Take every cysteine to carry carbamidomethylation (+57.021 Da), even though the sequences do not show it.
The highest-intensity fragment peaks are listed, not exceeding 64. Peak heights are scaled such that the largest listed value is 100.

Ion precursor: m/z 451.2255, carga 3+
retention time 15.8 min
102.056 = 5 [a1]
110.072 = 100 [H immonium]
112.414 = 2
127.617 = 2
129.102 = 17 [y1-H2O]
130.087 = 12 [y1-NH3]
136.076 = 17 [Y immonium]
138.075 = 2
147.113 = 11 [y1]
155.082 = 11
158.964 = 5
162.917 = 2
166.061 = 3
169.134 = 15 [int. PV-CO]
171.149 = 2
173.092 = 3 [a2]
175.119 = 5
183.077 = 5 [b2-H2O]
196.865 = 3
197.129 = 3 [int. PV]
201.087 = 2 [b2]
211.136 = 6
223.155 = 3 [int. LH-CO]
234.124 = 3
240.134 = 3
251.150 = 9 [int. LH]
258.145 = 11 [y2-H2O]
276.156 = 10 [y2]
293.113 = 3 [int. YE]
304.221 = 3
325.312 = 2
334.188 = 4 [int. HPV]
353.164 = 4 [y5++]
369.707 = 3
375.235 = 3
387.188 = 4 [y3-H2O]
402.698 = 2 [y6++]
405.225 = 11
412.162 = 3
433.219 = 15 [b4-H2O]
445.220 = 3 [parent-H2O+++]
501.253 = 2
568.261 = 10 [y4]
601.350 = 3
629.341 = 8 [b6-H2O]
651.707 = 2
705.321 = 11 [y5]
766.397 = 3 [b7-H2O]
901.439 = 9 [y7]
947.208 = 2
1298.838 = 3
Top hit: EALHPVHYEEK
Estimated confidence: firm
Modifications: none; Formula: C61H90N16O19; Calculated monoisotopic mass: 1350.6568 Da; Mass error: -1.6 ppm; Intensity explained: 77%; Cleavages seen: 7 of 10; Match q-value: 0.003; Protein: Amine oxidase [flavin-containing] A (MAOA, P21397); Position in protein: 385-395; Organism: Homo sapiens; Neutral mass: 1350.655 Da; Termini: one end was not made by the enzyme; Order not fixed by the main ion series: E1-A2, L3-H4, Y8-E9

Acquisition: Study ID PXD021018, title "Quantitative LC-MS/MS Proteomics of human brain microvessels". The biological material was derived from Homo sapiens. Conditions of this sample: material: brain microvessels; extract: tryptic peptides (FASP). The protease here was trypsin. Precursors were fragmented using HCD; instrument: Q Exactive HF.